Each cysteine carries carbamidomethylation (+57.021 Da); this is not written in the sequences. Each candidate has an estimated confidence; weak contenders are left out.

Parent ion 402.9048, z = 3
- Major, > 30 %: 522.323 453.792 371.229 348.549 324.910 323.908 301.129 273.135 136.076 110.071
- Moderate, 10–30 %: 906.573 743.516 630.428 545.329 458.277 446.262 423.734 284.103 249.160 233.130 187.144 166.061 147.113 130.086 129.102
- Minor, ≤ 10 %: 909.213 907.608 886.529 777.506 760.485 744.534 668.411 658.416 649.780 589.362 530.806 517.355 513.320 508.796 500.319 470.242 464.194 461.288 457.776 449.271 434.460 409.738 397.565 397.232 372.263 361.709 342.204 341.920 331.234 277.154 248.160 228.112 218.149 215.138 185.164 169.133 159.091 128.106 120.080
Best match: YHYLIRLTK - 99%
Formula: C58H91N15O13 | Backbone bonds with an ion: 8 of 8 | Residues the ladder does not order: none
Assignments:
110.071 immonium H
129.102 y1-H2O
130.086 y1-NH3
136.076 immonium Y
147.113 y1
187.144 internal LT-CO
215.138 internal LT
248.160 y2
249.160 internal YL-CO
273.135 a2
277.154 internal YL
301.129 b2
348.549 y8^3
372.263 y6^2
397.232 prec-NH3^3
397.565 prec-NH3^3 13C
423.734 b6^2
453.792 y7^2
464.194 b3
500.319 y4-NH3
513.320 y8-H2O^2
517.355 y4
522.323 y8^2
530.806 b8^2
630.428 y5
743.516 y6
906.573 y7

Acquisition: Source organism: Homo sapiens. The proteins underwent trypsin digestion. Fragmentation technique: HCD.